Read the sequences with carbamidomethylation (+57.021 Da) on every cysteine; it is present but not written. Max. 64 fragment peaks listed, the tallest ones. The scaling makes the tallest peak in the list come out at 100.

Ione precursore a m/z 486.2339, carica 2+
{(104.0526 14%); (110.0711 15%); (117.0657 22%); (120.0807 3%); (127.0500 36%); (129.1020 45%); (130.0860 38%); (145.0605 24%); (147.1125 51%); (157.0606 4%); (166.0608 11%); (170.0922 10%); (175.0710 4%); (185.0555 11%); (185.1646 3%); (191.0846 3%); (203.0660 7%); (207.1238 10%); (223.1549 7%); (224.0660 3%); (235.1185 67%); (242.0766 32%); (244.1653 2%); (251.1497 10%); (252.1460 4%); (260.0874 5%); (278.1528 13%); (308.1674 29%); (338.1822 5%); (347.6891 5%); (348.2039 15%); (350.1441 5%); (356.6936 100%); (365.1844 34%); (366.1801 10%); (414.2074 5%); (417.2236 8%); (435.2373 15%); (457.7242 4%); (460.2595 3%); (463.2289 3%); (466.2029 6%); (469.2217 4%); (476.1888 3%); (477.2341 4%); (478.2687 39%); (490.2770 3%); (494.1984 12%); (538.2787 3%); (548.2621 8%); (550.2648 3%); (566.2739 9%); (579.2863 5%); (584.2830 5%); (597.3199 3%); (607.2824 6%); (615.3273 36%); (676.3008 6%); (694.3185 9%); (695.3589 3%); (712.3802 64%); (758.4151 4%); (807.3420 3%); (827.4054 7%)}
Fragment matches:
y(6)++: 356.6936
int(PH): 235.1185
y(6): 712.3802
y(1): 147.1125
y(1)-H2O: 129.1020
y(4): 478.2687
y(1)-NH3: 130.0860
y(5): 615.3273
b(2)-H2O: 127.0500
y(3): 365.1844
b(3)-H2O: 242.0766
y(5)++: 308.1674
b(2): 145.0605
a(2): 117.0657
immonium H: 110.0711
int(PHIS): 435.2373
int(PHI): 348.2039
immonium M: 104.0526
y(2): 278.1528
b(5): 494.1984
int(SD-H2O): 185.0555
int(HI): 251.1497
int(PH-CO): 207.1238
b(7): 694.3185
int(PHISM): 566.2739
y(7): 827.4054
int(HI-CO): 223.1549
int(SD): 203.0660
b(7)-H2O: 676.3008
a(5): 466.2029
b(6): 607.2824
a(6): 579.2863
int(DPH): 350.1441
y(7)++: 414.2074
b(3): 260.0874
y(6)-H2O++: 347.6891
int(HIS): 338.1822
int(SD-CO): 175.0710
int(HISM): 469.2217
y(8)++: 457.7242
y(5)-H2O: 597.3199
b(8)-H2O: 807.3420
b(5)-H2O: 476.1888
int(DPHI): 463.2289
y(4)-H2O: 460.2595
y(6)-NH3: 695.3589
Best match: GSDPHISMK (confidence 99%)
Theoretical neutral mass: 970.4542 Da
Share of listed intensity explained: 90%
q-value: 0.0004
Termini: one end was not made by the enzyme

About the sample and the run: Peptides were generated by digestion with trypsin. Measured on Orbitrap Exploris 480.